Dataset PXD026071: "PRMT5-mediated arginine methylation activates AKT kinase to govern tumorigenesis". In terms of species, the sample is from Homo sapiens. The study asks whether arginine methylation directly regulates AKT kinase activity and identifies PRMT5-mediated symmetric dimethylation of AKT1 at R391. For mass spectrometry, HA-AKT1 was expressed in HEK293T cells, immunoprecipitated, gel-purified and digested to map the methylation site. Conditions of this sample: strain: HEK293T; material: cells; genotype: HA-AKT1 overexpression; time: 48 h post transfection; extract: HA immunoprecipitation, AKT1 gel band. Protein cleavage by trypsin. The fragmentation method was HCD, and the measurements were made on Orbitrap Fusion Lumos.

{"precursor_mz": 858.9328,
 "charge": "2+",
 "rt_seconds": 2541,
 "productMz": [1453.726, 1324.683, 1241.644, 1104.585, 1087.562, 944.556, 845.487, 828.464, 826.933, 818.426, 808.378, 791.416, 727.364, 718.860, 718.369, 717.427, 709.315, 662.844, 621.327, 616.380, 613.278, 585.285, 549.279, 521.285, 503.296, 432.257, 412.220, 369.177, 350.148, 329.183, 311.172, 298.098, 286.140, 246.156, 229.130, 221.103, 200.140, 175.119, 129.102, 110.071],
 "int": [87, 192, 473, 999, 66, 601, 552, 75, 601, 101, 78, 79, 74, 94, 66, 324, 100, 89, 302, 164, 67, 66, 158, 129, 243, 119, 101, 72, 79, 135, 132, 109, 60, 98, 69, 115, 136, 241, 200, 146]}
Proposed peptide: AKEM(+15.99)HC(+57.02)VQTIASVAR
ID confidence: confident, 99%
Also possible: nothing close
Modified residues: oxidation on M4 and carbamidomethylation on C6
Theoretical neutral mass: 1715.8447 Da
Precursor error: +3.7 ppm
Bonds covered: 12 of 14
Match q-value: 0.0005
Protein match: GATOR2 complex protein WDR24 (WDR24, Q96S15)
Position in protein: 242-256
Protein's organism: Homo sapiens
Fragment assignments: 110.071: imm(H) | 175.119: y1 | 200.140: b2 | 229.130: y2-NH3 | 246.156: y2 | 298.098: internal-HC(+57.02) | 311.172: b3-H2O | 329.183: b3 | 412.220: b4-CH4SO | 432.257: y4 | 503.296: y5 | 549.279: b5-CH4SO | 585.285: a5 | 613.278: b5 | 616.380: y6 | 621.327: y11^2 | 709.315: b6-CH4SO | 717.427: y7 | 808.378: b7-CH4SO | 826.933: precursor-CH4SO^2 | 828.464: y8-NH3 | 845.487: y8 | 944.556: y9 | 1087.562: y10-NH3 | 1104.585: y10 | 1241.644: y11 | 1324.683: y12-CH4SO | 1453.726: y13-CH4SO